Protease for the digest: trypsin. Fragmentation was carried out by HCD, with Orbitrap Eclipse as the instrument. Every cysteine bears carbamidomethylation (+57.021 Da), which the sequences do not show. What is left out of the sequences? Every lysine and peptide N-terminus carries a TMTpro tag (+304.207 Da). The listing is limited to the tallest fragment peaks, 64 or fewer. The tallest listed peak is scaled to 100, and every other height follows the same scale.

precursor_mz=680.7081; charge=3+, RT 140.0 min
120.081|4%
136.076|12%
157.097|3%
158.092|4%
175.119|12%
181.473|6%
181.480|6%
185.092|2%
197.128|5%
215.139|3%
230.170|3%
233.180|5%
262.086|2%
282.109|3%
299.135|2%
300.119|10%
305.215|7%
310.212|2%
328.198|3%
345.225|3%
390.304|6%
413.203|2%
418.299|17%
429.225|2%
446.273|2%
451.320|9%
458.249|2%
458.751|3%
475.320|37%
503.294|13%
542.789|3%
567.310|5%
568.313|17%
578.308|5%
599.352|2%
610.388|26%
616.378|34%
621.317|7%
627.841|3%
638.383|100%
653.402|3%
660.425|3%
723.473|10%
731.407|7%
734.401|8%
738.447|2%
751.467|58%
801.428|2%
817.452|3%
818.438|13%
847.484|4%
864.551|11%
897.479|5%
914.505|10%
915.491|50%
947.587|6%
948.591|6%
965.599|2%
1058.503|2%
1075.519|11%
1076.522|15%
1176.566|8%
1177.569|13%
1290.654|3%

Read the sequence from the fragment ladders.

Precursor neutral mass is 2039.102 Da (m/z 680.7081, charge state 3+).

y ladder from the C-terminus, baseline water + proton = 19.018:
y1 175.119: +156.101 = R
y3 345.225: +170.106 = tentatively A + V, or G + L/I, order unknown
y4 446.273: +101.048 = T
y5 503.294: +57.021 = G
y6 616.378: +113.084 = L/I
y7 731.407: +115.029 = maybe D
y8 818.438: +87.031 = S
y9 915.491: +97.053 = P
y10 1075.519: +160.028 = C(+57.02)
y11 1176.566: +101.047 = T
From the final y ion to the full peptide (MH+): 863.54 = a stretch of undetermined residues

b ladder as read from the N-terminus, with a proton (1.007) as the base:
b1 418.299: +417.292 = L/I with the terminal +304.21
b2 475.320: +57.021 = G
b3 638.383: +163.063 = Y
b4 751.467: +113.084 = L/I
b5 864.551: +113.084 = L/I
b6 965.599: +101.048 = T

That gives LGYLLTCPS[115.029]LGT[170.106]R; these steps do not settle the rest. L stands for leucine or isoleucine, which have the same mass.

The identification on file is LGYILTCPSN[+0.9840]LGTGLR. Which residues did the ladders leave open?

N[+0.9840] accounts for the 115.029 gap (calc. 115.027).
GL accounts for the 170.106 gap (calc. 170.106).
The peptide's calculated mass is 2039.105 Da.

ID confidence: 99%
Ions assigned:
b3: 638.383
b4: 751.467
y9: 915.491
b2: 475.320
y6: 616.378
a3: 610.388
b1: 418.299
y10 M+1: 1076.522
y5: 503.294
y8: 818.438
imm(Y): 136.076
y1: 175.119
b5: 864.551
y10: 1075.519
a4: 723.473
int PSN[+0.9840]: 300.119
y11: 1176.566
whole tag: 305.215
y7: 731.407
b6-H2O M+1: 948.591
a1: 390.304
b6-H2O: 947.587
int LT-H2O: 197.128
y9-H2O: 897.479
y1-NH3: 158.092
int PSN[+0.9840]-H2O: 282.109
y3: 345.225
y3-NH3: 328.198
int LT: 215.139
int PS-CO: 157.097
y9 2+ M+1: 458.751
y9 2+: 458.249
int PS: 185.092
b6: 965.599
y4: 446.273
int PSN[+0.9840]L: 413.203
int TC: 262.086
y10-NH3: 1058.503
y6-NH3: 599.352